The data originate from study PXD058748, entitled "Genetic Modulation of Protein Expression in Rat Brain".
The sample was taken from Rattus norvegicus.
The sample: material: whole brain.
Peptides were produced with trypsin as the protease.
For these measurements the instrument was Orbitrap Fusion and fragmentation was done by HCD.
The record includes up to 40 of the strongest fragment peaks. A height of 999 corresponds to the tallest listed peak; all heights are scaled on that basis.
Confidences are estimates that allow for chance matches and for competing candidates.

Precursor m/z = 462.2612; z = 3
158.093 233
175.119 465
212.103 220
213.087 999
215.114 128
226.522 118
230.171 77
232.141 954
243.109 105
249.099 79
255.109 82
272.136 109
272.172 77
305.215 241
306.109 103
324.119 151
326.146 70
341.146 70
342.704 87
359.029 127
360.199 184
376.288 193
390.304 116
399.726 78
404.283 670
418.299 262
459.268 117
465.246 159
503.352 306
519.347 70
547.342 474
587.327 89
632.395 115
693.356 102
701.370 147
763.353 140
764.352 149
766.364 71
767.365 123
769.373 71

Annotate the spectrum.
158.09 [y1-NH3], 175.12 [y1], 272.14 [y2-NH3], 305.22 [cleaved tag], 342.70 [b3++], 360.20 [y3], 390.30 [a1], 399.73 [b4++], 418.30 [b1], 459.27 [y4], 519.35 [a2], 547.34 [b2], 587.33 [y5], 701.37 [y6]

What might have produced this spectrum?
(tmtpro)-IEHNQVANR
Conf.: 0.99

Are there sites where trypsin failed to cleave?
Missed cleavages: none.

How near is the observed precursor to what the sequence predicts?
Error in ppm: +5.4 (calculated m/z 462.2587).

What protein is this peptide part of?
Thymopoietin, isoform CRA_c (Tmpo, A6IFV7), residues 216 to 224.

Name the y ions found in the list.
y1, y3, y4, y5 and y6.